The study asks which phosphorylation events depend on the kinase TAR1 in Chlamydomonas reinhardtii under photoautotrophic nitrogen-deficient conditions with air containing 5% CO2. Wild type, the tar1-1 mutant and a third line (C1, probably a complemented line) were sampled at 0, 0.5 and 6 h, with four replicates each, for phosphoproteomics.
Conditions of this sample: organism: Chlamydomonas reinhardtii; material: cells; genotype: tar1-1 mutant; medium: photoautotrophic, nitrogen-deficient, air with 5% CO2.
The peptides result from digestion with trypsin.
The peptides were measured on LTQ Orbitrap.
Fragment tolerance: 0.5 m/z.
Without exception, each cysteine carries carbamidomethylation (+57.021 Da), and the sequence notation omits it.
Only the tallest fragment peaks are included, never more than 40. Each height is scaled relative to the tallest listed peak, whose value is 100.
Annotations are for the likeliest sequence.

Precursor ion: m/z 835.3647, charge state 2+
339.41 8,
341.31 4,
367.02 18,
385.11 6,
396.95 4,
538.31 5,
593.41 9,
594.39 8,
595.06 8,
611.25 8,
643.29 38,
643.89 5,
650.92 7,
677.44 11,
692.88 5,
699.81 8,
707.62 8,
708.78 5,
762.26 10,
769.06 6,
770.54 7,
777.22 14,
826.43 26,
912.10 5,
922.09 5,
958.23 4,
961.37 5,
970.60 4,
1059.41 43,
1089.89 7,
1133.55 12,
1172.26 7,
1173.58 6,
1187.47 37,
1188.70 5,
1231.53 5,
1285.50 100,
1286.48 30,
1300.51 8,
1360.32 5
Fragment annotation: {"341.31": "y3-H3PO4", "367.02": "b4-H2O", "385.11": "b4", "538.31": "y4", "593.41": "b6-H2O", "595.06": "y9++", "611.25": "b6", "643.29": "y10++", "650.92": "y11-H3PO4++", "699.81": "y11++", "826.43": "precursor-H2O++", "961.37": "y8-H3PO4", "1059.41": "y8", "1133.55": "b11-H3PO4", "1187.47": "y10-H3PO4", "1231.53": "b11", "1285.50": "y10", "1286.48": "y10 M+1", "1300.51": "y11-H3PO4 or b12-H3PO4"}
What it could be:
- GLTIPEPEQS(ph)VS(ph)PR (99%)
Intensity explained: 73%
Measured neutral mass: 1668.715 Da
Order not shown by the fragments: G1-T3, P7-S10, S12-R14